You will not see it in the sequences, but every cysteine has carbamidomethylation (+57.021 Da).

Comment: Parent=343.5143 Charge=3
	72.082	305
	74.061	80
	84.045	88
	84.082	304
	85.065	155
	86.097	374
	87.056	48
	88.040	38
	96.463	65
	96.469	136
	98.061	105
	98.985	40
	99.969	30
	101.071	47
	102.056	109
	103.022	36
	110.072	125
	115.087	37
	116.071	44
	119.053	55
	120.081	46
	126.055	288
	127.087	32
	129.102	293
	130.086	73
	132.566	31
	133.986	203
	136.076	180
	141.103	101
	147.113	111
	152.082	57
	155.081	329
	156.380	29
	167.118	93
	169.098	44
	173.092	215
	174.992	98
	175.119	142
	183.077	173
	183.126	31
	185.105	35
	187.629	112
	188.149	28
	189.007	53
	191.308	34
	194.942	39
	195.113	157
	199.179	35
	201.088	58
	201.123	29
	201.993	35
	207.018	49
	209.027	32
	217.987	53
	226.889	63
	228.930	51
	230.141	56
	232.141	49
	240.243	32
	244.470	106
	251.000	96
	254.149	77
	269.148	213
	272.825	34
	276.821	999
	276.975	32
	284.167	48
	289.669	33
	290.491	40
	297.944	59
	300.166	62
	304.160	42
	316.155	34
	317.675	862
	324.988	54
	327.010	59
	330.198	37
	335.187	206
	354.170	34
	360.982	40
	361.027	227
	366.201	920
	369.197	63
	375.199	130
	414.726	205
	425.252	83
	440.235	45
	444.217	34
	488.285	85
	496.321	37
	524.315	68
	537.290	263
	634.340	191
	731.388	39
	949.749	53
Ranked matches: {"EAPPPPAHGR": 0.99}
PTMs: none
Formula: C45H69N15O13
Theoretical neutral mass: 1027.5199 Da
Precursor mass error: +1.1 ppm
Share of listed intensity explained: 43%
Cleavages seen: 8 of 9
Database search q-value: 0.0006
Protein: FERM domain containing protein (WBGene00099205, A0A2A6BVE8)
Measured neutral mass: 1027.521 Da
Labelled peaks:
  276.821 y8+++
  366.201 y7++
  317.675 y6++
  537.290 y5
  173.092 a2
  269.148 y5++
  414.726 y8++
  634.340 y6
  183.077 b2-H2O
  175.119 y1
  110.072 immonium H
  102.056 a1
  244.470 y7+++
  84.045 immonium E-H2O
  369.197 y3
  201.088 b2
  232.141 y2
  440.235 y4
  731.388 y7
  185.105 y3++

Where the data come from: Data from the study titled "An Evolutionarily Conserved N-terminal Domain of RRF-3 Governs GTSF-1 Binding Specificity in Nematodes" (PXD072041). Organisms in this study: Caenorhabditis briggsae and Pristionchus pacificus. The sample: material: whole animals (gravid adults); genotype: wild type; treatment: IgG control (rabbit IgG); time: adult; extract: immunoprecipitation. The proteins were cleaved with trypsin. Acquisition: HCD on Q Exactive Plus.